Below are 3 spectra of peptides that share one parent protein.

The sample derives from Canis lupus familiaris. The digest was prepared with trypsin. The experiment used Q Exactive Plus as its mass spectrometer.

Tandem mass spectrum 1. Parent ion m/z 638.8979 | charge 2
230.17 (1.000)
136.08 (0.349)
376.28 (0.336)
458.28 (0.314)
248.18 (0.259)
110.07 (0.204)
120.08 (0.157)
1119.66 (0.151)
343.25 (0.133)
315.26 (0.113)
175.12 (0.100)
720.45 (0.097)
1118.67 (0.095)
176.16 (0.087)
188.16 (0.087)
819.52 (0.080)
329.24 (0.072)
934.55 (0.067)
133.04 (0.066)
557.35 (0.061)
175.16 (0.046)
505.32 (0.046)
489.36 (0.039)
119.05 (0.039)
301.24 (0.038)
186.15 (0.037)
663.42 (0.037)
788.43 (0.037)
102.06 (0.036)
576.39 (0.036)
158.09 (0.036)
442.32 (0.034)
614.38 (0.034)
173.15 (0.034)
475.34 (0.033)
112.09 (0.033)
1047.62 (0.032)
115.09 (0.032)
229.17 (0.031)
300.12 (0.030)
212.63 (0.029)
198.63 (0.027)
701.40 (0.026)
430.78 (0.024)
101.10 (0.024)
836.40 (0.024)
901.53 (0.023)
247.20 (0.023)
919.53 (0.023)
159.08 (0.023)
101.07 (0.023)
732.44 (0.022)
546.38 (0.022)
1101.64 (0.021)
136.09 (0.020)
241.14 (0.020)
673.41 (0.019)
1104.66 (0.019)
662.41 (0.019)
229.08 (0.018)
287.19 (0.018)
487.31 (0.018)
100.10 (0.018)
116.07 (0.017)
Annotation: y1 +K[+229.1629] 376.28, y2 +L 489.36, y3 +S 576.39, y4 +S 663.42, y5 +G 720.45, y6 +V 819.52, y7 +D 934.55, b1 +[+229.1629]-L 343.25, b2 +D 458.28, b3 +V 557.35, b4 +G 614.38, b5 +S 701.40, b6 +S 788.43, b7 +L 901.53, a1 315.26, a5 673.41, intact tag 230.17
Proposed sequence: [+229.1629]-LDVGSSLK[+229.1629], probability 99%

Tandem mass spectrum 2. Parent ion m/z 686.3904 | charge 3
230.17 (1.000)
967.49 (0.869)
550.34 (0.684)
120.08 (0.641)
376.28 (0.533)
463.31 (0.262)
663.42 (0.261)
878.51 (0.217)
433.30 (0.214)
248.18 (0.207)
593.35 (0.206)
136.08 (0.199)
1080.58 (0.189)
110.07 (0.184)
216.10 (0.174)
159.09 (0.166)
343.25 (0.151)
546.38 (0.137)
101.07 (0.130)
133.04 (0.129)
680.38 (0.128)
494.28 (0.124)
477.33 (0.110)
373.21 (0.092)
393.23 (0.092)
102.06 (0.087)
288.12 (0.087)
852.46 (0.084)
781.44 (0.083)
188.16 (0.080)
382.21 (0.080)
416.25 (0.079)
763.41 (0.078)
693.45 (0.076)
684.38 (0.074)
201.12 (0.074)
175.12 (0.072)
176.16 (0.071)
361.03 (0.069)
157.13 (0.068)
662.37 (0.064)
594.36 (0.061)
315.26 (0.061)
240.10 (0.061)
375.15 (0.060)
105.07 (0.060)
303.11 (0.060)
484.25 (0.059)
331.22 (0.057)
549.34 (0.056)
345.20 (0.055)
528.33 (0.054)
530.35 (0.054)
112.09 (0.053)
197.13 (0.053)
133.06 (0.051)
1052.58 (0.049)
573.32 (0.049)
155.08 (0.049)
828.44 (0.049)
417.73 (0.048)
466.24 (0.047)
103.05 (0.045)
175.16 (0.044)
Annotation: y1 +K[+229.1629] 376.28, y2 +S 463.31, y3 +S 550.34, y4 +L 663.42, y6 +SQ 878.51, b1 +[+229.1629]-Y 393.23, b2 +T 494.28, b3 +V 593.35, b4 +S 680.38, b6 +TA 852.46, b7 +D 967.49, b8 +L 1080.58, b4-H2O 662.37, b5-H2O 763.41, a8 1052.58, int(TV) 201.12, int(SQ) 216.10, int(TAD) 288.12, int(STAD) 375.15, immonium Q 101.07, immonium Y 136.08, intact tag 230.17
Proposed sequence: [+229.1629]-YTVSTADLVSQLSSK[+229.1629], probability 99%

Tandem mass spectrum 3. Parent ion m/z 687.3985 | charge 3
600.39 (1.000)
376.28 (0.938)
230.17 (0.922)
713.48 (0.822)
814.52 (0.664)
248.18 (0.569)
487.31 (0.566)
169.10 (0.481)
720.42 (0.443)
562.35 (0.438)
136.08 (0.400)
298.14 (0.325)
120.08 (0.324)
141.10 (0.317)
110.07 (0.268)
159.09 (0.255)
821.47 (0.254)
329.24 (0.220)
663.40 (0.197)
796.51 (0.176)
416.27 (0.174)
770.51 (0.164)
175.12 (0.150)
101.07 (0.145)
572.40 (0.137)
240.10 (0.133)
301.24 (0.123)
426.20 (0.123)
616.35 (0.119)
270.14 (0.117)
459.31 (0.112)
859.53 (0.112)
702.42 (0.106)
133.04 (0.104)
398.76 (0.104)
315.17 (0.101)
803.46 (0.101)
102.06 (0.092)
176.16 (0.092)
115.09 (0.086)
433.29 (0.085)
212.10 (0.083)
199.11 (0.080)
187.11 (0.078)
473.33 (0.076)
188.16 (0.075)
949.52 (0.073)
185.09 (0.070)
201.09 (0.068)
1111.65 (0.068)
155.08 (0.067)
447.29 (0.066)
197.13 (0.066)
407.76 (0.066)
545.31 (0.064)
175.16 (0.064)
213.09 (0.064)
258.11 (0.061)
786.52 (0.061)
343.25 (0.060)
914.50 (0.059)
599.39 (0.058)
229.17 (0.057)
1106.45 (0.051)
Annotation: y1 +K[+229.1629] 376.28, y2 +W 562.35, y3 +T 663.40, y4 +G 720.42, y5 +T 821.47, y6 +Q 949.52, b1 +[+229.1629]-V 329.24, b2 +S 416.27, b3 +A 487.31, b4 +L 600.39, b5 +L 713.48, b6 +T 814.52, b9 +PAE 1111.65, y4-H2O 702.42, y5-H2O 803.46, b6-H2O 796.51, a1 301.24, a3 459.31, a4 572.40, int(PA-CO) 141.10, int(PA) 169.10, int(TP) 199.11, int(AE) 201.09, int(EQ-H2O) 240.10, int(EQ) 258.11, int(TPA) 270.14, int(PAE) 298.14, int(PAEQ) 426.20, immonium Q 101.07, immonium E 102.06, immonium W 159.09, intact tag 230.17
Proposed sequence: [+229.1629]-VSALLTPAEQTGTWK[+229.1629], probability 99%

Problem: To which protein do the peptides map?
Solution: Apolipoprotein B (APOB, A0A8I3S4D1).